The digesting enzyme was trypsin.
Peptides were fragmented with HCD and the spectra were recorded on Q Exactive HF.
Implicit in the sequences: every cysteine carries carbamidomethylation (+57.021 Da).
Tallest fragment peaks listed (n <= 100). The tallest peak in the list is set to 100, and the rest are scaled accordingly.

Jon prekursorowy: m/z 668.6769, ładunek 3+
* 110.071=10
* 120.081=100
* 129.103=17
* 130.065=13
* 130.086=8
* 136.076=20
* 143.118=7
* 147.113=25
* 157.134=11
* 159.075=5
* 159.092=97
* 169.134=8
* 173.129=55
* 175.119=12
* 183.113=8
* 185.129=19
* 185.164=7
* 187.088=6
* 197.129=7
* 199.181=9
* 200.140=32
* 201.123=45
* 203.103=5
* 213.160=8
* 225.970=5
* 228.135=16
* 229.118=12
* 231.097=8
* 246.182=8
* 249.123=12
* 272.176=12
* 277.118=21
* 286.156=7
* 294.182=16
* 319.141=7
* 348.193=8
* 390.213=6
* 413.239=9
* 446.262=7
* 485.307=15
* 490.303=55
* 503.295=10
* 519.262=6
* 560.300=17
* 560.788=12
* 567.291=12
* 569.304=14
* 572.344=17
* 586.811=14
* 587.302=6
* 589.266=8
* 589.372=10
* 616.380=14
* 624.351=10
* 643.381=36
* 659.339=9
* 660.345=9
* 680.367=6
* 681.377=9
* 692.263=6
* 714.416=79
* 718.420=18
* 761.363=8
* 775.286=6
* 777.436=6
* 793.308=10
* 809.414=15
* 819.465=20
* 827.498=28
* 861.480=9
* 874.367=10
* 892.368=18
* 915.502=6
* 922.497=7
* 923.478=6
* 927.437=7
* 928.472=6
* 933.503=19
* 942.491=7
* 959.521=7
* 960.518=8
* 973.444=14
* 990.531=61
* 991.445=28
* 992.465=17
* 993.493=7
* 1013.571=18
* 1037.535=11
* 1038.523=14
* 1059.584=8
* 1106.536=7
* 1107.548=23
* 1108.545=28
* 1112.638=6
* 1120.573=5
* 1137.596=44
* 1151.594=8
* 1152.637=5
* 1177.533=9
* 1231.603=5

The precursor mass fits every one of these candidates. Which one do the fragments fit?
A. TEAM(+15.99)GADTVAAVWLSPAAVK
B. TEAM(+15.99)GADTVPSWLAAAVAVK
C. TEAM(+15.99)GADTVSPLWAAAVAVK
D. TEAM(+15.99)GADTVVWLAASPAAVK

TEAM(+15.99)GADTVVWLAASPAAVK (D).

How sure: very strong, 99%
Assigned peaks:
y1-H2O	129.103
y1-NH3	130.086
y1	147.113
imm(W)	159.092
a2	203.103
b2	231.097
y2	246.182
y5	485.307
y6	572.344
y7	643.381
b7	692.263
y8	714.416
b8-H2O	775.286
b8	793.308
y9	827.498
b9-H2O	874.367
b9	892.368
b10-H2O	973.444
b10	991.445
y10	1013.571
y11	1112.638
b11	1177.533
Further peaks fit a co-eluting peptide: SLFGNTEVPVFK (2+), giving b2 201.123, y2 294.182, b3 348.193, y4 490.303, y5 589.372, y6 718.420, y7 819.465, y8 933.503, y9 990.531, y10 1137.596